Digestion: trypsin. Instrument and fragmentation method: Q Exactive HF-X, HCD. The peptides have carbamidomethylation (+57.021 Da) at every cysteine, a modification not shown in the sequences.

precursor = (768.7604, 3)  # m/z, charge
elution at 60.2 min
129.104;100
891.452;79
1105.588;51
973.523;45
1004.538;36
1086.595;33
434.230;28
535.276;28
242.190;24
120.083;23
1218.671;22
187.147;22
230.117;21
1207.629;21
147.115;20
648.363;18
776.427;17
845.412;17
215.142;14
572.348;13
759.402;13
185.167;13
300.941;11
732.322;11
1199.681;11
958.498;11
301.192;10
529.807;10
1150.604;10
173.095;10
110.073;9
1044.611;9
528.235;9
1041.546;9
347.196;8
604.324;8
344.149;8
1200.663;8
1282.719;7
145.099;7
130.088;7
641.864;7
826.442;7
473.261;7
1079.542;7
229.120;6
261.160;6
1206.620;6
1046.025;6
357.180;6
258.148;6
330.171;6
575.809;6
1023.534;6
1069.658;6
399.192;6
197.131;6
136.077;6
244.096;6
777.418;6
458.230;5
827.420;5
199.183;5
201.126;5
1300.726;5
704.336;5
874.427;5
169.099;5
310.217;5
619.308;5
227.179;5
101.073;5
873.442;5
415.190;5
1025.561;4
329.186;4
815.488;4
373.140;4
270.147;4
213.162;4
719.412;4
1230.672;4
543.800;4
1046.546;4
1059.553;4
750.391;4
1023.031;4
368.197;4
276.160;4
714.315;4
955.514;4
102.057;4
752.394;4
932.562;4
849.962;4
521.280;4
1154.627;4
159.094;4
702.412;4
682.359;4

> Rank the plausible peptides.
LKPATEEGFILTIDQLTSAEK, 99%

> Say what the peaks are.
Imm-Q = 101.073; Imm-E = 102.057; Imm-F = 120.083; y1-18 = 129.104; y1-17 = 130.088; internal-AT-28 = 145.099; y1 = 147.115; internal-PA = 169.099; internal-AT = 173.095; internal-LT-28 = 187.147; b4-17^2+ = 197.131; internal-IL-28 = 199.183; internal-ID-28 = 201.126; internal-LT = 215.142; internal-IL = 227.179; internal-ID = 229.120; b2 = 242.190; internal-DQ = 244.096; y2-18 = 258.148; internal-PAT = 270.147; y2 = 276.160; y3-18 = 329.186; y3-17 = 330.171; y3 = 347.196; internal-IDQ = 357.180; internal-PATE = 399.192; y4 = 434.230; internal-TIDQ = 458.230; internal-PATEE = 528.235; y5 = 535.276; b10^2+ = 543.800; b12-18^2+ = 641.864; y6 = 648.363; b7-17 = 752.394; y7-17 = 759.402; y7 = 776.427; b8 = 826.442; y8-18 = 873.442; y8-17 = 874.427; y8 = 891.452; y9 = 1004.538; y19-18^2+ = 1023.031; y19-17^2+ = 1023.534; b10 = 1086.595; y10 = 1105.588; b11 = 1199.681; y11-18 = 1200.663; y11 = 1218.671; b12-18 = 1282.719; b12 = 1300.726

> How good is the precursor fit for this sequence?
Referenced to the computed m/z of 768.7493, the error is +14.5 ppm.